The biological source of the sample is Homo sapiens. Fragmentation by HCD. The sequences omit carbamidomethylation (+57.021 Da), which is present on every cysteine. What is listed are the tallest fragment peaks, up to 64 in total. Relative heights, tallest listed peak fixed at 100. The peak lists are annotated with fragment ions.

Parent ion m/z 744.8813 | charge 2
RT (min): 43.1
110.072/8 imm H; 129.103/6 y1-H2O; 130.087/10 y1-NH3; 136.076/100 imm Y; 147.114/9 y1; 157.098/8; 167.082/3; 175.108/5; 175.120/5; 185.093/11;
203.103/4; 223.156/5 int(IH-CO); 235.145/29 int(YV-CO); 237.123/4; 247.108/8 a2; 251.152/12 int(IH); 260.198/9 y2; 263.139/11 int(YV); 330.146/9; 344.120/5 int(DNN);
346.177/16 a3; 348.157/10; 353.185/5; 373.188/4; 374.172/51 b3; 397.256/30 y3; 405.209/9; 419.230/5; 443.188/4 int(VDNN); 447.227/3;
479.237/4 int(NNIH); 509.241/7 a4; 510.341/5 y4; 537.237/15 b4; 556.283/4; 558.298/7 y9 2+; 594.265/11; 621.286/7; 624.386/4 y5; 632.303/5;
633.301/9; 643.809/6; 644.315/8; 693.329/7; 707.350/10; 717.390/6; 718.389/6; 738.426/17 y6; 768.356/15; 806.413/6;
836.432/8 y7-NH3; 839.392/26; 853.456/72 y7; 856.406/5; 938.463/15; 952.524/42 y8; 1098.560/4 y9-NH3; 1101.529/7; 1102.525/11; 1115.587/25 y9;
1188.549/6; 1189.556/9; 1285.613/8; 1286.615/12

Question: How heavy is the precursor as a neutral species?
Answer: 1487.748 Da, i.e. (m/z − 1.00728) × 2.

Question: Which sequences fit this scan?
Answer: (pyro)-QYVYVDNNIHLK (0.99)

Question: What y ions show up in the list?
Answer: y1, y2, y3, y4, y5, y6, y7, y8 and y9.

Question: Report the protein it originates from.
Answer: Leucine-rich repeat-containing protein 28 (LRRC28, Q86X40), residues 206 to 217.

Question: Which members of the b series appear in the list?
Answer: b3 and b4.

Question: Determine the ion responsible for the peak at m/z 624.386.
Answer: Assignment for m/z 624.386: y5, i.e. the last 5 residues (NIHLK), charge 1+.